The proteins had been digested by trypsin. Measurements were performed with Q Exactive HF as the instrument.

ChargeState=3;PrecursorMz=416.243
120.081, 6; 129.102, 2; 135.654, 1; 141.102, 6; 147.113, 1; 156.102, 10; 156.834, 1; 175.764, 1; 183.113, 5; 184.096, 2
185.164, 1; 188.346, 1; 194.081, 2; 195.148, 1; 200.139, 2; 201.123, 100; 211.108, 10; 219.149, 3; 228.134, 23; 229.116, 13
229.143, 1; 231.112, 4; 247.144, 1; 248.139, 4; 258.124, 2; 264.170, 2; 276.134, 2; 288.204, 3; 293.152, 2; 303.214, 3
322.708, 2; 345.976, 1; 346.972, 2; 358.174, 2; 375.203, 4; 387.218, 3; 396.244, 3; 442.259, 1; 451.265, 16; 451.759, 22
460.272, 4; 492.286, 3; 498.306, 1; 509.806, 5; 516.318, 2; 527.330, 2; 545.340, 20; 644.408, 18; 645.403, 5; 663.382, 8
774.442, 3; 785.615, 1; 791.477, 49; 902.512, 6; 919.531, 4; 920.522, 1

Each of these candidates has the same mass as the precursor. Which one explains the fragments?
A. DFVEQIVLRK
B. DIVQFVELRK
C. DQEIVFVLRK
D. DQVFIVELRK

Final answer: B, DIVQFVELRK.

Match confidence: very high
Fragment matches: 147.113: y1, 303.214: y2, 545.340: y4, 644.408: y5, 322.708: y5^2+, 791.477: y6, 396.244: y6^2+, 919.531: y7, 460.272: y7^2+, 509.806: y8^2+, 229.116: b2, 129.102: y1-H2O, 200.139: y3-NH3^2+, 527.330: y4-H2O, 264.170: y4-H2O^2+, 902.512: y7-NH3, 451.265: y7-H2O^2+, 451.759: y7-NH3^2+, 211.108: b2-H2O, 201.123: a2, 219.149: FV-CO internal, 228.134: VQ internal, 247.144: FV internal, 248.139: QF-CO internal, 276.134: QF internal, 375.203: VQF internal, 498.306: VELR internal, 120.081: immonium F